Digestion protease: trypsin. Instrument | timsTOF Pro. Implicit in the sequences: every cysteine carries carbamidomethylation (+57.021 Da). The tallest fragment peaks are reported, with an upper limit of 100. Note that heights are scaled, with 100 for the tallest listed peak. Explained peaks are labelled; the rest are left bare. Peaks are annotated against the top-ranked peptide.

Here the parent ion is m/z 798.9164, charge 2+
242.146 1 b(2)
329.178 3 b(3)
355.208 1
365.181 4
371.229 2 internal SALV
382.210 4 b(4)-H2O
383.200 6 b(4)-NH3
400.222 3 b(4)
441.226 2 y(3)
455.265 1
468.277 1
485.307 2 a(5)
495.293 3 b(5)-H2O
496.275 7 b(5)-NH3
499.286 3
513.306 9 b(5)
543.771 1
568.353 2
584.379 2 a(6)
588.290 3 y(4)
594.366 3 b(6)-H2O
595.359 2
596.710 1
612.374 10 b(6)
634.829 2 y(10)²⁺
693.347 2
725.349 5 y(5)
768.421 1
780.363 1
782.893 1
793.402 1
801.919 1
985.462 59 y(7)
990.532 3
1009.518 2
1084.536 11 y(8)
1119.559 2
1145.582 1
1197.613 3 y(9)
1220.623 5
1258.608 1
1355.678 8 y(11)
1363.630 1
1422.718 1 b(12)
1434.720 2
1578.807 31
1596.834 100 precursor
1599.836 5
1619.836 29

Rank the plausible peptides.
QISALVPYHFHER (near certain)

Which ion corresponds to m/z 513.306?
You are looking at b(5) at m/z 513.306, which corresponds to the first 5 residues (QISAL), charge 1+.

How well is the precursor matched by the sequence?
Referenced to the computed m/z of 798.9177, the error is -1.6 ppm.

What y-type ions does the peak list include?
y3, y4, y5, y7, y8, y9, y10 and y11.

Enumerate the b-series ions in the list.
b2, b3, b4, b5, b6 and b12.